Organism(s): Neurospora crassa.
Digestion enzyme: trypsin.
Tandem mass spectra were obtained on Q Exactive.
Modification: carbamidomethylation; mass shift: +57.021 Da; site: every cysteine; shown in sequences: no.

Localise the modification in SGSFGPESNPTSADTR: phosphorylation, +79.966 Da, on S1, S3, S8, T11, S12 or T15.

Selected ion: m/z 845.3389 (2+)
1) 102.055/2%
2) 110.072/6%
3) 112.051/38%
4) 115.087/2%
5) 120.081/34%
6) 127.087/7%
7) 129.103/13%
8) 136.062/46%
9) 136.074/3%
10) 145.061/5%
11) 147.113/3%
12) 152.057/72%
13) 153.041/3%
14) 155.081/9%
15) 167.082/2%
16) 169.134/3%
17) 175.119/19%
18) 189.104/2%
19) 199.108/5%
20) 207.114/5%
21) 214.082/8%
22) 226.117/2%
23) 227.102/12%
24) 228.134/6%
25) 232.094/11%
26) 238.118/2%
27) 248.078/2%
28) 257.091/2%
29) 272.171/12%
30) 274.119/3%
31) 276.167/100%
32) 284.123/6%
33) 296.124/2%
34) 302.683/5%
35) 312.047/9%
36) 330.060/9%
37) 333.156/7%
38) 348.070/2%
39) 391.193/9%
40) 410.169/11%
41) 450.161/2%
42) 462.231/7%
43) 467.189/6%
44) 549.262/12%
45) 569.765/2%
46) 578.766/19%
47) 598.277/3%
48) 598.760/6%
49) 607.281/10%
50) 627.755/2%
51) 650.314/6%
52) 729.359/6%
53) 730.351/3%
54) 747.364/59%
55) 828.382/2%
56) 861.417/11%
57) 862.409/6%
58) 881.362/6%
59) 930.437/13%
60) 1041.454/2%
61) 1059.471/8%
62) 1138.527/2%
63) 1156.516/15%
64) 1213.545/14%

The modification is assigned to S8: SGSFGPES[Phospho]NPTSADTR. Localization to S8 is in line with y6 at 650.314 and y7 at 747.364; localization to T11 is not. The evidence from y5 at 549.262, y6 at 650.314 and y7 at 747.364 fits S8 and not S12. The fragment evidence, b3 at 232.094 and y11^2+ at 627.755, agrees with S8 but not with S3.

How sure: 99%
Identified fragments: 175.12 -> y1 | 276.17 -> y2 | 391.19 -> y3 | 462.23 -> y4 | 549.26 -> y5 | 650.31 -> y6 | 747.36 -> y7 | 627.76 -> y11^2+ | 145.06 -> b2 | 232.09 -> b3 | 729.36 -> y7-H2O | 930.44 -> y9-H3PO4 | 1059.47 -> y10-H3PO4 | 1156.52 -> y11-H3PO4 | 578.77 -> y11-H3PO4^2+ | 1213.55 -> y12-H3PO4 | 607.28 -> y12-H3PO4^2+ | 214.08 -> b3-H2O | 127.09 -> GP-CO internal | 155.08 -> GP internal | 199.11 -> PT internal | 227.10 -> PE internal | 284.12 -> GPE internal | 102.06 -> Imm-E | 120.08 -> Imm-F